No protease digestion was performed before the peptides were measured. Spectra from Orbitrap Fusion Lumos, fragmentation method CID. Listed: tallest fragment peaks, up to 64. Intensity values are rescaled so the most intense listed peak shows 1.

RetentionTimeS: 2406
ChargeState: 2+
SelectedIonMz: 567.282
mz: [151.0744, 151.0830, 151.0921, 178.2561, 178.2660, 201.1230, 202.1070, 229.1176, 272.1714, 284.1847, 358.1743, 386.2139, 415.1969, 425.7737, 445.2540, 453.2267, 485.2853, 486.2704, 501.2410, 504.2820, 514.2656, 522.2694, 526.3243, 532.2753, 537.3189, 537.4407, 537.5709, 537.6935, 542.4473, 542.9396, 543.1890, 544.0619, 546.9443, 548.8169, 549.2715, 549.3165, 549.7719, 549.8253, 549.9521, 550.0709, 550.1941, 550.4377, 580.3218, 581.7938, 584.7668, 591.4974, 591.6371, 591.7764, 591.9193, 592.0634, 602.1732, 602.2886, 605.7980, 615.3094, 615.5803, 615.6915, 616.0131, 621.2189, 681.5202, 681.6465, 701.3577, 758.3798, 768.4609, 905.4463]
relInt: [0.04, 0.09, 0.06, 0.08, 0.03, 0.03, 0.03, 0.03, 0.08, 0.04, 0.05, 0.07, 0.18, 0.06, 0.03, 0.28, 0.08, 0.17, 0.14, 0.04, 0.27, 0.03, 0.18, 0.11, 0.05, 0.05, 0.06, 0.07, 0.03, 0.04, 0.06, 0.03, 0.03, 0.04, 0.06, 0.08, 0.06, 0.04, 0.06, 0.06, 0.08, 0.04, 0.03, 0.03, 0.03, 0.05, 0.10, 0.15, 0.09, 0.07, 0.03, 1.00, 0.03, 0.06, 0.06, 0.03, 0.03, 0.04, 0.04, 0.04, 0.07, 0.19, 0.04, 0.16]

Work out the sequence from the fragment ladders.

The precursor is at m/z 567.282, its charge is 2+, and its neutral mass is 1132.549 Da.

y ladder, read from the C-terminal end, beginning with water plus a proton (19.018):
y2 272.1714: +253.1536 = a gap that fits P + R (order open)
y3 386.2139: +114.0425 = N
y4 501.2410: +115.0271 = D
y5 602.2886: +101.0476 = T
y6 701.3577: +99.0691 = V
y7 758.3798: +57.0221 = G
y8 905.4463: +147.0665 = F
Subtract the last y ion from the whole peptide (MH+): 228.11 = a gap that fits D + L/I, or E + V, or M + P (order open)

We read the b series from the N-terminus, starting from a proton (1.007):
b2 229.1176: +228.1103 = a gap that fits D + L/I, or E + V, or M + P (order open)
b 532.2753: +303.1577 = a gap that fits F + R (order open)

From these steps alone: [gap 228.1103]FGVTDN[gap 253.1536].

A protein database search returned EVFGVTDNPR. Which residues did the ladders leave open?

228.1103 Da is EV, whose residues add up to 228.111.
253.1536 Da is PR, whose residues add up to 253.154.
Total: 1132.551 Da calculated, 1132.549 Da from the precursor.

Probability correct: 99%
Fragment matches: a2 = 201.1230, b2 = 229.1176, y2 = 272.1714, b3-H2O = 358.1743, y3 = 386.2139, b4-H2O = 415.1969, y8++ = 453.2267, y4 = 501.2410, a5 = 504.2820, b5-H2O = 514.2656, b5 = 532.2753, y5 = 602.2886, b6-H2O = 615.3094, y6 = 701.3577, y7 = 758.3798, y8 = 905.4463